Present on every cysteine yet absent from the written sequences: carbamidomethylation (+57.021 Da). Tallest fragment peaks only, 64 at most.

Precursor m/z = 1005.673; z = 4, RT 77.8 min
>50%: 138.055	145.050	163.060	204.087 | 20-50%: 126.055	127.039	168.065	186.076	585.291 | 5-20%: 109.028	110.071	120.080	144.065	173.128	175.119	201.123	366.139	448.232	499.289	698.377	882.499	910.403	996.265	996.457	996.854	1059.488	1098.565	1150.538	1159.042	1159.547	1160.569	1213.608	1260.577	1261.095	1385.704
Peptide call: TVAN[Glycan:HexNAc2Hex8]LSGCEATDSEALIHCLR
Match confidence: 90%
Theoretical neutral mass: 4018.6652 Da
Explained intensity: 59%
Bonds covered: 10 of 20
Neutral mass: 4018.663 Da
Order not fixed by the main ion series: T1-V2, A3-L5, S6-E9, A10-T11, S13-E14, A15-L16, C19-L20
Fragment ions:
imm H	110.071
ox HexNAc fragment	138.055
ox HexNAc fragment	144.065
ox HexNAc-2H2O	168.065
a2	173.128
y1	175.119
ox HexNAc-H2O	186.076
b2	201.123
ox HexNAc	204.087
ox HexHexNAc	366.139
y3	448.232
b5	499.289
y4	585.291
y5	698.377
y7	882.499
y9	1098.565
Y0^2+	1159.042
Y0^2+ isotope	1159.547
y10	1213.608
Y1^2+	1260.577
y12	1385.704

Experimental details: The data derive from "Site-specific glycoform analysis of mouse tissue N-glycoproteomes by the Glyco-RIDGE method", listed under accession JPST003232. Biological source: Mus musculus. Sample conditions: material: liver. Digest: trypsin. Instrument for these spectra: LTQ Orbitrap Velos.